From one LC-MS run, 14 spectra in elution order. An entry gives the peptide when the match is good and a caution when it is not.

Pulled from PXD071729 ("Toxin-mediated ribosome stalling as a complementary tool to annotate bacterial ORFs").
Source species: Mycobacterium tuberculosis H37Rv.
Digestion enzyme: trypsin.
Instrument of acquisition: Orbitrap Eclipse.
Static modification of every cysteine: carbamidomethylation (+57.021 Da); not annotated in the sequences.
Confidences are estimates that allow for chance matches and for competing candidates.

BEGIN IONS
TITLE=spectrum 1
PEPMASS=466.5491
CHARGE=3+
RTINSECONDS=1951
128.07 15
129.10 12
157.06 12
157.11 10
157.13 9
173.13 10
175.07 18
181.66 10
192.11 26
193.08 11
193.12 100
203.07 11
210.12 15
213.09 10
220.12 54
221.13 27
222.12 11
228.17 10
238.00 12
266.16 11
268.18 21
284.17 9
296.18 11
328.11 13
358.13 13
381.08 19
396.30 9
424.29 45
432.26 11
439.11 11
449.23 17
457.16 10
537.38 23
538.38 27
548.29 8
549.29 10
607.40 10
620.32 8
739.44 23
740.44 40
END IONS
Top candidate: VPDDEWEDKHK
ID confidence: tentative
Assignments: [(129.10, "y1-H2O"), (266.16, "y2-H2O"), (284.17, "y2")]

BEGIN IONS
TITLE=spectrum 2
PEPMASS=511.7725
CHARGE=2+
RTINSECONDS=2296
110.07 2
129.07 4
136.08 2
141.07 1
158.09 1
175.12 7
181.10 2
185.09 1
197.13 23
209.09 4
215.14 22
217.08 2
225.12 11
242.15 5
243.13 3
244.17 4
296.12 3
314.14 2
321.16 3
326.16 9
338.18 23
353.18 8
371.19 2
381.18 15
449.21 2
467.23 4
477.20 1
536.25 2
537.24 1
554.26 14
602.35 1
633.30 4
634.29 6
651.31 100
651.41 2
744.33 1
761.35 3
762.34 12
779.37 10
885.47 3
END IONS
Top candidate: HGQISDLPR
ID confidence: good
Assignments: [(175.12, "y1"), (885.47, "y8"), (110.07, "immonium H"), (158.09, "y1-NH3")]
Another precursor seems to contribute: ELQPSEYR [z=2] - b2 243.13, y2 338.18, b3 371.19, y3 467.23, y4 554.26, y5 651.31, y6 779.37

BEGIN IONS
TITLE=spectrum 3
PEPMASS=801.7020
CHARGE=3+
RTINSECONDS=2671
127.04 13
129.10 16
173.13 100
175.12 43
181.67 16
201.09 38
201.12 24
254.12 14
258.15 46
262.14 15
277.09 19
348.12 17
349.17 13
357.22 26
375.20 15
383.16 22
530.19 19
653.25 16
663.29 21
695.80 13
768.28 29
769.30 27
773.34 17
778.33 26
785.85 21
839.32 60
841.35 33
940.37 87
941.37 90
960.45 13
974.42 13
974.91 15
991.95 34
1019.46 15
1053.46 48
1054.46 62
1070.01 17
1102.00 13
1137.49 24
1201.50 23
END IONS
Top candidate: TVGVVANQPM(+15.99)HM(+15.99)SGAIDNEASDK
ID confidence: good
Assignments: [(173.13, "a2"), (258.15, "b3"), (778.33, "y7"), (357.22, "b4"), (201.12, "b2"), (663.29, "y6"), (129.10, "y1-H2O"), (262.14, "y2"), (1019.46, "y10"), (974.42, "y18^2"), (1102.00, "y21^2"), (349.17, "y3"), (695.80, "y13^2")]

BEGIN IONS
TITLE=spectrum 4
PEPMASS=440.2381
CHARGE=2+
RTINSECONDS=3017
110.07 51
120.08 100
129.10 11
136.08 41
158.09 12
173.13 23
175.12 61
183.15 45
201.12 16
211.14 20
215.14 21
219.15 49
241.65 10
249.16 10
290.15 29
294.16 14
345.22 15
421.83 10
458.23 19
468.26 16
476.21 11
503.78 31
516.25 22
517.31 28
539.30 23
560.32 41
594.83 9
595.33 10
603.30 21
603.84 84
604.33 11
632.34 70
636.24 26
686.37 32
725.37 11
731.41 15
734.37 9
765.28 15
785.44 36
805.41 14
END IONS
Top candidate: FVDTAGLR selected as M+1
ID confidence: fair
Assignments: [(120.08, "immonium F"), (632.34, "y6"), (175.12, "y1"), (219.15, "a2"), (517.31, "y5"), (731.41, "y7"), (345.22, "y3"), (158.09, "y1-NH3")]

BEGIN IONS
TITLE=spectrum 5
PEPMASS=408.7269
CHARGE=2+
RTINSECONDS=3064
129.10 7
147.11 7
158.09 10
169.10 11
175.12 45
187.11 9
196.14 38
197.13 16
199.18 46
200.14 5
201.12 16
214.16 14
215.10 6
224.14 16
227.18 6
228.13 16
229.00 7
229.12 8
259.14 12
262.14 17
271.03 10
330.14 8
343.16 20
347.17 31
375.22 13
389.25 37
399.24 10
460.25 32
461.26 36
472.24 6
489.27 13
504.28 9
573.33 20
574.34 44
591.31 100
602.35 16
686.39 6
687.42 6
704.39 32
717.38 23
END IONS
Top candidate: VDLNLDK
ID confidence: good
Assignments: [(717.38, "y6"), (262.14, "y2"), (602.35, "y5"), (489.27, "y4"), (375.22, "y3"), (187.11, "a2"), (147.11, "y1"), (129.10, "y1-H2O"), (472.24, "y4-NH3"), (215.10, "b2")]
Another precursor seems to contribute: LLSDITR [z=2] - y1 175.12, b2 227.18, y3 389.25, y4 504.28, y5 591.31, y6 704.39

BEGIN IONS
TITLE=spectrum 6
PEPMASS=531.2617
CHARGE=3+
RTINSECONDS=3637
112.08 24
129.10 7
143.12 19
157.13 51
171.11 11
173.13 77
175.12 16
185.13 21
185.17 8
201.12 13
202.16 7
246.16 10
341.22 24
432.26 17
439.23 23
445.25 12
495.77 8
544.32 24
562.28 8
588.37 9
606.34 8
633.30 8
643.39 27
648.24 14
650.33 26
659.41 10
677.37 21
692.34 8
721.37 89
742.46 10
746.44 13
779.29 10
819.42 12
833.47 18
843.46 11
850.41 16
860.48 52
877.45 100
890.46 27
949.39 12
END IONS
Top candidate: M(+15.99)RNDDMAVVVNGVR
ID confidence: good
Assignments: [(643.39, "y6"), (544.32, "y5"), (175.12, "y1"), (648.24, "b5"), (445.25, "y4"), (949.39, "b8"), (742.46, "y7"), (779.29, "b6")]
Another precursor seems to contribute: SINSALQLSK [z=2] - b2 201.12, y5 588.37, y6 659.41, y7 746.44, y8 860.48

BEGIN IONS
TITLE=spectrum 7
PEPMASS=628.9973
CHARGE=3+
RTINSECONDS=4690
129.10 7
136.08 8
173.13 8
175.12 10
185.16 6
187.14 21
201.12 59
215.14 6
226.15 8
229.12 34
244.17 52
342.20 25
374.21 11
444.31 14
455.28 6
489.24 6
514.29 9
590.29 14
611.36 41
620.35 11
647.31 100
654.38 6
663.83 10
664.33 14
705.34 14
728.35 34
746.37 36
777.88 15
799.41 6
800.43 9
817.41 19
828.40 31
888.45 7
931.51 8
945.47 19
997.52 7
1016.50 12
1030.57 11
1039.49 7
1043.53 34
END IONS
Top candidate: DLIIQASQAGAAVGTDAQR
ID confidence: firm
Assignments: [(647.31, "y6"), (201.12, "a2"), (746.37, "y7"), (229.12, "b2"), (342.20, "b3"), (945.47, "y10"), (817.41, "y8"), (590.29, "y5"), (1016.50, "y11"), (374.21, "y3"), (175.12, "y1"), (888.45, "y9"), (997.52, "b10"), (489.24, "y4"), (654.38, "b6"), (799.41, "y8-H2O"), (455.28, "b4")]

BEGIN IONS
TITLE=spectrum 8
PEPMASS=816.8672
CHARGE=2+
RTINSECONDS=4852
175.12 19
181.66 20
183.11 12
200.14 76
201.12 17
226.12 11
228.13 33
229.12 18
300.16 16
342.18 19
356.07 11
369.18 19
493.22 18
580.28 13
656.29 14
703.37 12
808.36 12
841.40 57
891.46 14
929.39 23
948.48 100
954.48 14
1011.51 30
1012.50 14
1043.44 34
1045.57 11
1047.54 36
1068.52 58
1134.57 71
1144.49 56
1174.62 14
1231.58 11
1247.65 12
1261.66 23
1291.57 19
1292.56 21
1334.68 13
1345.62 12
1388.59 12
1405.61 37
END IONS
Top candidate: NINFTNICYTGCR
ID confidence: firm
Assignments: [(200.14, "a2"), (1144.49, "y9"), (1405.61, "y11"), (1043.44, "y8"), (228.13, "b2"), (929.39, "y7"), (1291.57, "y10"), (342.18, "b3"), (175.12, "y1"), (493.22, "y4"), (656.29, "y5"), (808.36, "precursor-NH3^2"), (1388.59, "y11-NH3")]
Another precursor seems to contribute: DLASLSVGSTGELTQR [z=2] - b2 229.12, b3 300.16, y8 891.46, y9 948.48, y10 1047.54, y11 1134.57

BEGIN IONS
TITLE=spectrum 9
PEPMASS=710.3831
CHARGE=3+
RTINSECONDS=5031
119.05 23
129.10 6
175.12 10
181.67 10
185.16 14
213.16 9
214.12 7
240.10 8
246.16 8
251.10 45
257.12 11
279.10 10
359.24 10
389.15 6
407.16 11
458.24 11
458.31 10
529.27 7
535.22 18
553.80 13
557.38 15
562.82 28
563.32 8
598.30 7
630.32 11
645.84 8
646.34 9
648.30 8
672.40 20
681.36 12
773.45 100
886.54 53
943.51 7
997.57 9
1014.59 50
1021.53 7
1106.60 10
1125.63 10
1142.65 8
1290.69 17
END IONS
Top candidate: LVADGVNVAPSPQALVHAQDK
ID confidence: good
Assignments: [(1290.69, "y12"), (185.16, "a2"), (553.80, "y10^2"), (681.36, "y13^2"), (1106.60, "y10"), (213.16, "b2"), (646.34, "y12^2 13C"), (645.84, "y12^2"), (598.30, "y5"), (129.10, "y1-H2O")]
Another precursor seems to contribute: DYQQITDVVIAR [z=2] - y1 175.12, y2 246.16, b2 279.10, y3 359.24, b3 407.16, y4 458.31, b4 535.22, y5 557.38, b5 648.30, y6 672.40, y7 773.45, y8 886.54, y9 1014.59, y10 1142.65

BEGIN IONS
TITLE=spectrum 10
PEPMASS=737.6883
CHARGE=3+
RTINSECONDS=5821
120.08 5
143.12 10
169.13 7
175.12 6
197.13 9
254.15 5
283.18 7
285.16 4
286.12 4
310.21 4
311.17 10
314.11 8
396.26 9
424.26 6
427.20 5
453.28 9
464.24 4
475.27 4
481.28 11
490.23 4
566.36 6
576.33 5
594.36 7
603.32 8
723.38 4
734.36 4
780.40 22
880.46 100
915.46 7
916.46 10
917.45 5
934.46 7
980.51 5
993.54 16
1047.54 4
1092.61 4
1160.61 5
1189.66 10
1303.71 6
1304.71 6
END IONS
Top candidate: VANPDLCGFAGESLGFTSGGVR
ID confidence: good
Assignments: [(780.40, "y8"), (143.12, "a2"), (175.12, "y1"), (120.08, "immonium F"), (980.51, "y10"), (285.16, "b3"), (723.38, "y7"), (475.27, "y5")]

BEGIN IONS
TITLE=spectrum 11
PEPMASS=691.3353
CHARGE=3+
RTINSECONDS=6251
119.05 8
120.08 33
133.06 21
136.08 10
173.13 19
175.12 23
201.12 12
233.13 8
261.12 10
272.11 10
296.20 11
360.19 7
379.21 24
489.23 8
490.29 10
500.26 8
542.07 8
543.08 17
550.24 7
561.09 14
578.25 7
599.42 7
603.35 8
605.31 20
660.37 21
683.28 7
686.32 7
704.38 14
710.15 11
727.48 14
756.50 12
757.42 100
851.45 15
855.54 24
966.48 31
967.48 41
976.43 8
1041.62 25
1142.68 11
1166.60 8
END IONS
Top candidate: MSAPYVEGASIDFVDTIEK
ID confidence: good
Assignments: [(120.08, "immonium F"), (966.48, "y8"), (605.31, "y5"), (851.45, "y7"), (704.38, "y6"), (136.08, "immonium Y"), (272.11, "b3-H2O"), (490.29, "y4"), (489.23, "internal-PYVE"), (1166.60, "y10"), (550.24, "b5"), (360.19, "internal-PYV")]

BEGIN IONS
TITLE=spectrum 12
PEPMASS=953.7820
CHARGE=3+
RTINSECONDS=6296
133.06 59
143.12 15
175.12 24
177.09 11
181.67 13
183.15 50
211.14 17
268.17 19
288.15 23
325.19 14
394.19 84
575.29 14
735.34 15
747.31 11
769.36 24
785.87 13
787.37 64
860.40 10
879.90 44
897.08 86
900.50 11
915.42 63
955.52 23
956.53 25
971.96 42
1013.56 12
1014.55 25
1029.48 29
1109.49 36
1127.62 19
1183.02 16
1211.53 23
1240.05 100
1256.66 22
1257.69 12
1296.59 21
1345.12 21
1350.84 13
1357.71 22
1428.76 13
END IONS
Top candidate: AVPLGGFCDIAGMTPVEELDPDERDR
ID confidence: firm
Assignments: [(1240.05, "y22^2"), (897.08, "y24^3"), (394.19, "y6^2"), (787.37, "y6"), (915.42, "y16^2"), (183.15, "internal-PL-CO"), (879.90, "y15^2"), (971.96, "y17^2"), (1109.49, "y19^2"), (1029.48, "y18^2"), (769.36, "y6-H2O"), (175.12, "y1"), (1211.53, "y21^2"), (288.15, "y4^2"), (1345.12, "y24^2"), (1296.59, "y23^2"), (268.17, "b3"), (211.14, "internal-PL"), (1183.02, "y20^2"), (143.12, "a2"), (735.34, "y12^2"), (575.29, "y4"), (325.19, "internal-PLGG"), (785.87, "y13^2")]

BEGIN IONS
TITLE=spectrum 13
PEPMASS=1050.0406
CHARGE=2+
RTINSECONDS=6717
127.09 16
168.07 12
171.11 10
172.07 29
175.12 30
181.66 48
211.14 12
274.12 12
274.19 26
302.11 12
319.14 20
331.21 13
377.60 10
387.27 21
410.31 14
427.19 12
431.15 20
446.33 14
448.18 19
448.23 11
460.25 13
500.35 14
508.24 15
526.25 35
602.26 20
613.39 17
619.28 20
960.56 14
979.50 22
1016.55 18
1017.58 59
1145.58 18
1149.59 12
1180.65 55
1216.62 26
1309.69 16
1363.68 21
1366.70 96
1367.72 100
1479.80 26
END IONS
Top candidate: (-17.03)-QVVDTPLFAENDLTLEVGR
ID confidence: good
Assignments: [(526.25, "b5"), (175.12, "y1"), (1216.62, "y11"), (1363.68, "y12"), (1145.58, "y10"), (508.24, "b5-H2O"), (331.21, "y3"), (460.25, "y4")]

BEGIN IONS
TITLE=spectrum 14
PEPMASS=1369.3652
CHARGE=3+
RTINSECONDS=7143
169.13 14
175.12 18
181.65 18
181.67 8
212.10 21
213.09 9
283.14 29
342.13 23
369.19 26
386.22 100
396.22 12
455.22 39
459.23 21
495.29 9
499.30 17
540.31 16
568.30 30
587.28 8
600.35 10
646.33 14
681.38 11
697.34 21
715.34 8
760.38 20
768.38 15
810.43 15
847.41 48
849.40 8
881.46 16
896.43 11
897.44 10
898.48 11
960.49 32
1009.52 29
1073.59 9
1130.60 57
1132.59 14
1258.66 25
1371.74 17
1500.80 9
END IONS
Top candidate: LPDELLEAQPNAIVSTPVFDGAQEAELQGLLSCTLPNR
ID confidence: good
Assignments: [(386.22, "y3"), (1130.60, "y10"), (847.41, "y7"), (455.22, "b4"), (960.49, "y8"), (568.30, "b5"), (1009.52, "b9"), (283.14, "internal-PNA"), (369.19, "y3-NH3"), (1258.66, "y11"), (342.13, "internal-PDE"), (697.34, "internal-PDELLE"), (212.10, "internal-PN"), (459.23, "internal-PVFD"), (760.38, "y6"), (175.12, "y1"), (1371.74, "y12"), (499.30, "y4"), (540.31, "a5"), (881.46, "b8"), (810.43, "b7"), (396.22, "internal-PNAI"), (681.38, "b6"), (600.35, "y5"), (1500.80, "y13"), (1073.59, "y9"), (495.29, "internal-PNAIV"), (213.09, "internal-PD"), (587.28, "internal-PVFDGA")]